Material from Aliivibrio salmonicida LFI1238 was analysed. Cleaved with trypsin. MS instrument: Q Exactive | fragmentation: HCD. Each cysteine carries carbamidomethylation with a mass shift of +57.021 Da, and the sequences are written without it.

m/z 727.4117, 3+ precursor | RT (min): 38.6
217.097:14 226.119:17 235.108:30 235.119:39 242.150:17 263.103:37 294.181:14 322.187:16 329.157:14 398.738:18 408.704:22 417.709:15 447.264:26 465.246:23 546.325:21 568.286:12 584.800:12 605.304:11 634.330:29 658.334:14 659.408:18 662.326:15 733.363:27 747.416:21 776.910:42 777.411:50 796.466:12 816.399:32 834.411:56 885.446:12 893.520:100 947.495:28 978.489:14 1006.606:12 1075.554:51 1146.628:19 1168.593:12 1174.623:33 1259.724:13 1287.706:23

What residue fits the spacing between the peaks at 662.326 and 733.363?
A gap of 71.037 fits alanine (A), residue mass 71.037.

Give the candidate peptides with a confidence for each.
{"RGDYLGATIQVIPHITNAIK": "99%"}

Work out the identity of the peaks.
546.325 is y5, 659.408 is y6, 796.466 is y7, 398.738 is y7 2+, 893.520 is y8, 447.264 is y8 2+, 1006.606 is y9, 329.157 is b3, 605.304 is b5, 662.326 is b6, 733.363 is b7, 834.411 is b8, 417.709 is b8 2+, 947.495 is b9, 1075.554 is b10, 1174.623 is b11, 1287.706 is b12, 816.399 is b8-H2O, 408.704 is b8-H2O 2+, 465.246 is b9-H2O 2+, 634.330 is a6, 1146.628 is a11, 235.119 is internal PH, 242.150 is internal IQ

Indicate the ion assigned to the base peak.
m/z 893.520 is identified as y8, representing the last 8 residues (PHITNAIK), charge 1+.

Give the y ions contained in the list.
y5, y6, y7, y8 and y9.

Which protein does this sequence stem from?
CTP synthase (pyrG, B6EKL9), residues 105 to 124.